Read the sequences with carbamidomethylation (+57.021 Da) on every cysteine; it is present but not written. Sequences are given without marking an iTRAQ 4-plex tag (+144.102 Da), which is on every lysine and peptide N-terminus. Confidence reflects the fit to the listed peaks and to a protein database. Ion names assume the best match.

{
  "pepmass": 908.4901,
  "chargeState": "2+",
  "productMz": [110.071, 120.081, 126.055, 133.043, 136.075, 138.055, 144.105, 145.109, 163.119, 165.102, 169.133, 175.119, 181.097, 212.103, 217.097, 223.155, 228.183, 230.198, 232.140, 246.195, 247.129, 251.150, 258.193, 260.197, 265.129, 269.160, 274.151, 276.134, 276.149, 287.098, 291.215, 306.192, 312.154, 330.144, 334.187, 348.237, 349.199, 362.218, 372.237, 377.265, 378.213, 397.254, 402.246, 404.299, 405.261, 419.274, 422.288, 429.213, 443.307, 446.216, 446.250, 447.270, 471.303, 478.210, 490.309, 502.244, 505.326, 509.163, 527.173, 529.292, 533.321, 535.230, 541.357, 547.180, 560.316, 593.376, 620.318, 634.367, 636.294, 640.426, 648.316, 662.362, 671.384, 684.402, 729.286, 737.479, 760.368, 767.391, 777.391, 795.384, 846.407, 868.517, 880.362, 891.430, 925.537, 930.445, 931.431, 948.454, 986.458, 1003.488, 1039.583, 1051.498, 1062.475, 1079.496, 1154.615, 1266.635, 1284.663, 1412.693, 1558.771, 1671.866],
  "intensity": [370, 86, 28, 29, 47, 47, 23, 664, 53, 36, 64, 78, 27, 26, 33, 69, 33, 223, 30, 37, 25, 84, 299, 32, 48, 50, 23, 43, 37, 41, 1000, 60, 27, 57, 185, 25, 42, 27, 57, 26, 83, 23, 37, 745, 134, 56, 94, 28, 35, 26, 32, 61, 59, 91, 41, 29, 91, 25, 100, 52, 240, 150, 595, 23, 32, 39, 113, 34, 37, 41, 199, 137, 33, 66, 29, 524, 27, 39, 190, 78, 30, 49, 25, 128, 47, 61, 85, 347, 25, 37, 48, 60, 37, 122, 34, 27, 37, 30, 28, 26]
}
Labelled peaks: 110.071 -> Imm-H; 120.081 -> Imm-F; 145.109 -> whole tag; 223.155 -> internal HL-CO; 230.198 -> a1; 251.150 -> internal HL; 258.193 -> b1; 276.134 -> internal FQ; 287.098 -> internal DNG; 291.215 -> y1; 334.187 -> internal PVH; 377.265 -> a2; 404.299 -> y2; 405.261 -> b2; 447.270 -> internal PVHL; 505.326 -> a3; 533.321 -> b3; 541.357 -> y3; 634.367 -> a4; 640.426 -> y4; 662.362 -> b4; 737.479 -> y5; 760.368 -> b5-NH3; 777.391 -> b5; 868.517 -> y6; 891.430 -> b6; 925.537 -> y7; 930.445 -> b7-H2O; 931.431 -> b7-NH3; 948.454 -> b7; 1039.583 -> y8; 1051.498 -> a8; 1062.475 -> b8-NH3; 1079.496 -> b8; 1154.615 -> y9; 1266.635 -> y10-NH3; 1558.771 -> y12
Match: LFQEDNGMPVHLK (prob. 0.99)
PTMs: only the fixed ones | Molecular formula: C76[13C]6H130N20[15N]2O22S | Calculated mass: 1814.9593 Da | Error: +3.5 ppm | Share of listed intensity explained: 70% | Protein match: Cytochrome c oxidase subunit 7A2, mitochondrial (Cox7a2, P48771) | Protein positions: 34-46 | Observed mass: 1814.966 Da

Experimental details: Sample species: Mus musculus. Experimental condition: material: sperm; itraq mix: Cmtm4 knockout and wild type. The protein sample was treated with trypsin for digestion. The peptides were measured on Q Exactive.